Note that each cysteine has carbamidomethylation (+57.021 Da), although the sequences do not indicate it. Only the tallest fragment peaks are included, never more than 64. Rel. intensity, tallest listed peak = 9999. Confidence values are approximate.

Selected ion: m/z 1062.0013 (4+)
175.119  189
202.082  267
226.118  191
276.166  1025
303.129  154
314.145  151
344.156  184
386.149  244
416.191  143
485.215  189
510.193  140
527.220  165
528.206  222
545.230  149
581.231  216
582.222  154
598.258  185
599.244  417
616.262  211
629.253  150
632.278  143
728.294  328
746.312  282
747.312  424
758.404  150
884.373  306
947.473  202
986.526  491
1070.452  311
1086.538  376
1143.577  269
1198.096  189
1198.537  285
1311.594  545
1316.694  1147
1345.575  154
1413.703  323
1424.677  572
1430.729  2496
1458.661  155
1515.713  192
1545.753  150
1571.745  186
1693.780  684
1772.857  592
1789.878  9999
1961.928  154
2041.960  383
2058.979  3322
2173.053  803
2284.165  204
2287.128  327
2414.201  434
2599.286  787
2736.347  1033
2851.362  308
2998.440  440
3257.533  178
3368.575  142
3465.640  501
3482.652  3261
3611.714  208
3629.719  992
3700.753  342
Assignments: [(1789.878, "y16"), (2058.979, "y19"), (3482.652, "y30"), (1430.729, "y13"), (1316.694, "y12"), (2736.347, "y24"), (276.166, "y2"), (3629.719, "y31"), (2599.286, "y23"), (1772.857, "y16-NH3"), (3465.640, "y30-NH3"), (986.526, "y9"), (2998.440, "y26"), (747.312, "internal-PQCVFD"), (599.244, "b7-NH3"), (2041.960, "y19-NH3"), (1086.538, "y20²⁺"), (3700.753, "y32"), (1413.703, "y13-NH3"), (2851.362, "y25"), (746.312, "b8-NH3"), (202.082, "b2"), (386.149, "internal-PQC"), (528.206, "b6-NH3"), (616.262, "b7"), (3611.714, "y31-H2O"), (226.118, "internal-PQ"), (1198.096, "y22-H2O²⁺"), (175.119, "y1"), (485.215, "internal-PQCV"), (598.258, "b7-H2O"), (344.156, "internal-TGGQ"), (3257.533, "y28"), (527.220, "b6-H2O"), (1961.928, "y18"), (303.129, "b3"), (314.145, "internal-GGQA"), (1545.753, "y14"), (629.253, "internal-PGDPFD"), (545.230, "b6"), (632.278, "internal-PQCVF"), (3368.575, "y29-NH3")]
Ranking:
1. SNTGGQAFPQCVFDHWQILPGDPFDNSSRPSQVVAETR: near certain, 99%
Mods: only the fixed ones | Precursor error: -0.2 ppm | Share of listed intensity explained: 83%

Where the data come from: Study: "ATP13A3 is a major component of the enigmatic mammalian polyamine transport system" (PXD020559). The sample comes from Cricetulus griseus. The study asks why mutant Chinese hamster ovary cells (CHO-MG) take up less polyamine and resist the polyamine synthesis inhibitor MGBG. Label-free membrane proteomics compared four biological replicates each of wild-type CHO and CHO-MG cells, alongside genome sequencing and knockdown or complementation of ATP13A3. Experimental condition: strain: CHO cells; material: cells; extract: membrane fraction. The protease here was trypsin. Note that the instrument was Q Exactive HF. These are deconvoluted peaks, so an ion of higher charge, the precursor included, can appear at its 1+ m/z.